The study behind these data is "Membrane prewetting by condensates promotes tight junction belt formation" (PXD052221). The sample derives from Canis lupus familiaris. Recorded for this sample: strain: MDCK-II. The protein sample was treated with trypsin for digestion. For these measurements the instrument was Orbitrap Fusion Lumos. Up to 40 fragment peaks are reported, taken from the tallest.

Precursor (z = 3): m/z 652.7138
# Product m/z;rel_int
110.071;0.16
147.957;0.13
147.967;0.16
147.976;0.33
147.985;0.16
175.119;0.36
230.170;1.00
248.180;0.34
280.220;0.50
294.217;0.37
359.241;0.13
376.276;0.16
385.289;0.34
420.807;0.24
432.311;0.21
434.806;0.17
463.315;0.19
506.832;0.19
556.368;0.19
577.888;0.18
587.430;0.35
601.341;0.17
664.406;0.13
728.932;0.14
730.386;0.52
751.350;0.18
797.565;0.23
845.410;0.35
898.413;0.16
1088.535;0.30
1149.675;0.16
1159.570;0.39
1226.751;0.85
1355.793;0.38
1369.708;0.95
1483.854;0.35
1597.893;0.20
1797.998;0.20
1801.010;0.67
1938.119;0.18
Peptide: (tmt)-K(tmt)PLAGSVDEQNALR - secure
Modifications: a TMT 6/10/11-plex tag on the N-terminus and a TMT 6/10/11-plex tag on K1
Theoretical neutral mass: 1955.1206 Da
Error: -0.5 ppm
Matched intensity: 62%
Source protein: Wee1-like protein kinase 2 (WEE1, A0A8C0MJT1)
Protein's organism: Canis lupus
Residues whose order the peaks leave open: P2-L3, A12-L13
Fragment annotation:
m/z 175.119: y1+
m/z 359.241: y3+
m/z 601.341: y5+
m/z 730.386: y6+
m/z 845.410: y7+
m/z 1088.535: y10+
m/z 1159.570: y11+
m/z 1369.708: y13+
m/z 587.430: b1+
m/z 294.217: b1++
m/z 797.565: b3+
m/z 434.806: b4++
m/z 463.315: b5++
m/z 506.832: b6++
m/z 556.368: b7++
m/z 1226.751: b8+
m/z 1355.793: b9+
m/z 1483.854: b10+
m/z 1597.893: b11+
m/z 230.170: tag ion